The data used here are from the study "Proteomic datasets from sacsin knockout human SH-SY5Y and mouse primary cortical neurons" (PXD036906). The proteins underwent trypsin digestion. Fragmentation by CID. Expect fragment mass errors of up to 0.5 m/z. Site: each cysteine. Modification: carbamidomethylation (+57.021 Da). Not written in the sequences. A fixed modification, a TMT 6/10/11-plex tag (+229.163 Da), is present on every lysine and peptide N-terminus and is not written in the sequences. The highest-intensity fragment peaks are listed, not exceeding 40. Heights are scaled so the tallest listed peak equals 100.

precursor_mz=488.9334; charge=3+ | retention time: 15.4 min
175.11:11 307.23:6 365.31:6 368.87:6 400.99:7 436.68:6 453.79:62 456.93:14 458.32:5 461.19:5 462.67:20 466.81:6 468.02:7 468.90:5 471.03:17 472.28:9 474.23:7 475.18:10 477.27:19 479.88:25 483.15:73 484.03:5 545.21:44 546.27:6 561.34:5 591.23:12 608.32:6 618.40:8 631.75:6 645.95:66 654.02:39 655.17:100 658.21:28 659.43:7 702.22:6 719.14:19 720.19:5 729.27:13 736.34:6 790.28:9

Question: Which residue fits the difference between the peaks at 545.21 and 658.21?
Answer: Measured gap 113.00 versus residue mass 113.08: a match to leucine or isoleucine (L/I).

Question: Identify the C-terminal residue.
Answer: Arginine, i.e. R.

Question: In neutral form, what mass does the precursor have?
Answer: In daltons, 1463.778, from (m/z − 1.00728) × 3.

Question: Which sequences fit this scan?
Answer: {"NSNIAQNYRR": "99%"}

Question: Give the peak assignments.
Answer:
y1 175.11
b5(2+) 365.31
b7-18(2+) or y3-17 477.27
precursor-18(3+) 483.15
b3 545.21
b3 isotope 546.27
y9(2+) 561.34
y4-17 591.23
y4 608.32
b9(2+) 645.95
b4 658.21
b5 729.27
y5 736.34
y6-17 790.28

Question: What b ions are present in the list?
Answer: b3, b4, b5 and b9.

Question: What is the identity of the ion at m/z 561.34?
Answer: The peak at m/z 561.34 belongs to y9(2+), i.e. the last 9 residues (SNIAQNYRR), charge 2+.

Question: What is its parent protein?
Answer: Protein MTSS 2 (Mtss2, Q6P9S0), residues 483 to 492.

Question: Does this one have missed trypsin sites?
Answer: 1 in total, after R9.